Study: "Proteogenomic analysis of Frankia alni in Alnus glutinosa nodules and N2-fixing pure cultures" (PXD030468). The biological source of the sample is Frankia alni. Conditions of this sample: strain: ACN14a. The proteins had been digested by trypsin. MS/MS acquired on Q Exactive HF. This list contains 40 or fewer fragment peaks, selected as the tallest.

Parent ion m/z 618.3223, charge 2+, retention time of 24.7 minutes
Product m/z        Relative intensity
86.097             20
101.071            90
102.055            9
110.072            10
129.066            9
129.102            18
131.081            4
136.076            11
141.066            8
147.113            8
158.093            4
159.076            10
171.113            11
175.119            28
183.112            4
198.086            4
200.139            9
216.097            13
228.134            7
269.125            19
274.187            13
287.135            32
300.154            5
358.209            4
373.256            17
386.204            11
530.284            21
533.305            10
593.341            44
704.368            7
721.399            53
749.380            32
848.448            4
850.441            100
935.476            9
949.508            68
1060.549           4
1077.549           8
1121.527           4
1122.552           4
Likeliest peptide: ASQVEQGYVVR, almost certain, 99%
Mods: none | Molecular formula: C53H86N16O18 | Backbone bonds with an ion: 8 of 10 | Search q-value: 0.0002 | From protein: Adrenodoxin reductase (FRAAL2849, Q0RLW0) | Organism: Frankia alni | Residues the ladder does not order: A1-S2, G7-Y8
Fragment assignments:
* 101.071 = imm(Q)
* 102.055 = imm(E)
* 131.081 = a2
* 136.076 = imm(Y)
* 141.066 = b2-H2O
* 158.093 = y1-NH3
* 159.076 = b2
* 175.119 = y1
* 198.086 = int(SQ-H2O)
* 200.139 = int(QV-CO)
* 216.097 = int(SQ)
* 228.134 = int(QV)
* 269.125 = b3-H2O
* 274.187 = y2
* 287.135 = b3
* 358.209 = a4
* 373.256 = y3
* 386.204 = b4
* 530.284 = y9-H2O++
* 593.341 = y5
* 704.368 = y6-NH3
* 721.399 = y6
* 850.441 = y7
* 949.508 = y8
* 1060.549 = y9-NH3
Likely also present: LGESVSEGTVTR, charge 2, m/z 617.82; its peaks: b2 171.113, b3 300.154, y5 533.305, y7 749.380, y8 848.448, y9 935.476